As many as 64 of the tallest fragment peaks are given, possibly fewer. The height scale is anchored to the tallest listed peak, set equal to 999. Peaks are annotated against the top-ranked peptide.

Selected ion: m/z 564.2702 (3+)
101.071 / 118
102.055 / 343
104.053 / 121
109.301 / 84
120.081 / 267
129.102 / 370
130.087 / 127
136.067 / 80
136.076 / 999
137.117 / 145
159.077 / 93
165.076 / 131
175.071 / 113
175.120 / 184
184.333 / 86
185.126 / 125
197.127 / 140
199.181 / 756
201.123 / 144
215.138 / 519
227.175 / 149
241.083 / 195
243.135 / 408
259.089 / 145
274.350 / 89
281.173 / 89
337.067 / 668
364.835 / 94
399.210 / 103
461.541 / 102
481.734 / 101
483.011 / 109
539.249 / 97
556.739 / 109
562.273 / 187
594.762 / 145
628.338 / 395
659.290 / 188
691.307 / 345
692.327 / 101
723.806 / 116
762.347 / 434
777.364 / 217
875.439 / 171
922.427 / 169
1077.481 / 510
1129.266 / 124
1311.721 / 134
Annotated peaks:
102.055 → imm E
136.076 → imm Y
175.120 → y1
185.126 → internal LA
199.181 → a2
201.123 → internal SL
215.138 → internal LE-CO
227.175 → b2
241.083 → internal EE-H2O
243.135 → internal LE
259.089 → internal EE
399.210 → y3
481.734 → y8++
539.249 → y9++
562.273 → y4
594.762 → y10-H2O++
659.290 → y11-H2O++
691.307 → y5
723.806 → y12-H2O++
762.347 → y6
875.439 → y7
1077.481 → y9
First choice: ILEEEN[Deamidated]SLAEYHSR (prob. 0.99)
Modified residues: deamidation on N6
Bond coverage: 9 of 13

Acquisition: The biological source of the sample is Homo sapiens. Conditions of this sample: material: FFPE prostate tissue; extract: whole cell protein extract; method: super-SILAC spike-in, SAX fractionation, Q Exactive. The protease here was trypsin. Fragmentation = HCD.